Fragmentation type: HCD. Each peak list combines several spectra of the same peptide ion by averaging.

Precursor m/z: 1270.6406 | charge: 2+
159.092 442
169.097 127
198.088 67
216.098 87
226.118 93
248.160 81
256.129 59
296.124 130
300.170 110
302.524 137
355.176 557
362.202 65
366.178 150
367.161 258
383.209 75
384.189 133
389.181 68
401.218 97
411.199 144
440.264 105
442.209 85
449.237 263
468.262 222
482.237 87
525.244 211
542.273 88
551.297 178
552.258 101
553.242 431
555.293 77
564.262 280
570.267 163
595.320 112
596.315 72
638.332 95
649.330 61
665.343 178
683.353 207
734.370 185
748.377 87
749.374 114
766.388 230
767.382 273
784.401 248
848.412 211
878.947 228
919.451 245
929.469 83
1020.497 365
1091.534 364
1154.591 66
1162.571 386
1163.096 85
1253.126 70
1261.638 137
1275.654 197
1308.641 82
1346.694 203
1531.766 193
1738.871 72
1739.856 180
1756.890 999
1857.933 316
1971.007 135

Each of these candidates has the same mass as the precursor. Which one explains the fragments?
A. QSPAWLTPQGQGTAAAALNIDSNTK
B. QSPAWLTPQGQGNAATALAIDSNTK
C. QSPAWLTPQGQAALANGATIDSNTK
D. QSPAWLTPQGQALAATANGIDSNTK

D. Looking at matched b and y ions, we get 18 for A, 19 for B, 22 for C and 26 for D.

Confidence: 0.99
Assignments: 248.160 y2 +TK; 362.202 y3 +N; 449.237 y4 +S; 564.262 y5 +D; 734.370 y7 +GI; 848.412 y8 +N; 919.451 y9 +A; 1020.497 y10 +T; 1091.534 y11 +A; 1162.571 y12 +A; 1275.654 y13 +L; 638.332 y13(2+); 1346.694 y14 +A; 1531.766 y16 +GQ; 766.388 y16(2+); 1756.890 y18 +PQ; 878.947 y18(2+); 1857.933 y19 +T; 929.469 y19(2+); 1971.007 y20 +L; 1163.096 y23(2+) +PAW; 216.098 b2 +QS; 384.189 b4 +PA; 570.267 b5 +W; 683.353 b6 +L; 784.401 b7 +T; 1738.871 y18-H2O; 1739.856 y18-NH3; 1154.591 y23-NH3(2+); 198.088 b2-H2O; 296.124 b3-NH3; 366.178 b4-H2O; 367.161 b4-NH3; 552.258 b5-H2O; 553.242 b5-NH3; 665.343 b6-H2O; 542.273 a5; 1261.638 precursor-H2O(2+); 169.097 int(PA); 226.118 int(PQ); 256.129 int(SPA); 300.170 int(WL); 355.176 int(PAW); 383.209 int(WLT-H2O); 401.218 int(WLT); 411.199 int(PQGQ); 442.209 int(SPAW); 468.262 int(PAWL); 482.237 int(PQGQA); 595.320 int(PQGQAL); 159.092 Imm-W; 596.315 int(PQGQAL)+i